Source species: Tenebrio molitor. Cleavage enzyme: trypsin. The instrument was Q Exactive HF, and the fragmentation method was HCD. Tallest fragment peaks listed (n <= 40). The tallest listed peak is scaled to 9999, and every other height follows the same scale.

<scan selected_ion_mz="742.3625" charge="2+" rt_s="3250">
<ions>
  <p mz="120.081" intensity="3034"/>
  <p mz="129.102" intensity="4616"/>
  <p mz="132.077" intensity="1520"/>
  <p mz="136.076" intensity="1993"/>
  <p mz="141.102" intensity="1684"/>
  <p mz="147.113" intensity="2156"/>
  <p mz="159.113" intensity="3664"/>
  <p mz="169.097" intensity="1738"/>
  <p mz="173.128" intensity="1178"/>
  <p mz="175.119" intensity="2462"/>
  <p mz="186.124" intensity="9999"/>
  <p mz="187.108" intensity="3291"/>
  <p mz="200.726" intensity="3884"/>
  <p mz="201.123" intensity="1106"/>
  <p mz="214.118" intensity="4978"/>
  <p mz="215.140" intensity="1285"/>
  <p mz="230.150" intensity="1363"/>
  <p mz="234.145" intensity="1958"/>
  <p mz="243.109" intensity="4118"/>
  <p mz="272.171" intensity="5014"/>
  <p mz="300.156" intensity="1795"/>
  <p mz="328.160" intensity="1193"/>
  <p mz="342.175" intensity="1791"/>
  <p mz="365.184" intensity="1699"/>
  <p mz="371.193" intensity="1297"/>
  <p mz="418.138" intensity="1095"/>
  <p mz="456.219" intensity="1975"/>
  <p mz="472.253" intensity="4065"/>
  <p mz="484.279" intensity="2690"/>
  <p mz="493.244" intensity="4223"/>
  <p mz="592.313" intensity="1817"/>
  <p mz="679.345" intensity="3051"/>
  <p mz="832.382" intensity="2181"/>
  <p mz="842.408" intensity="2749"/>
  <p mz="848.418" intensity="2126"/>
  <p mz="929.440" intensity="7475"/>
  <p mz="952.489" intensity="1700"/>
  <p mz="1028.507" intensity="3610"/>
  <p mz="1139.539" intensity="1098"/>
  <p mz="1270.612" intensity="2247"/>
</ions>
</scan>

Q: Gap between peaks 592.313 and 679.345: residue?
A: Subtraction gives 87.032, which matches the residue mass of serine (S) (87.032).

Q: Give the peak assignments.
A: 147.11 (y1), 234.15 (y2), 365.18 (y3), 493.24 (y5), 592.31 (y6), 679.35 (y7), 842.41 (y8), 929.44 (y9), 1028.51 (y10), 1270.61 (y12), 214.12 (b2), 328.16 (b3), 456.22 (b4), 129.10 (y1-H2O), 1139.54 (y11-NH3), 186.12 (a2), 159.11 (internal VS-CO), 169.10 (internal VS-H2O), 187.11 (internal VS), 243.11 (internal NQ), 342.18 (internal VNQ), 136.08 (immonium Y)

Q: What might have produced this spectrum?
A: NVNQVSYSVGAMSK
Confidence in the match: 99%
Also possible: none found

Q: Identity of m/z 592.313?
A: At m/z 592.313 the ion is y6, which denotes the last 6 residues (VGAMSK), charge 1+.

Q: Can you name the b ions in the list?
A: b2, b3 and b4.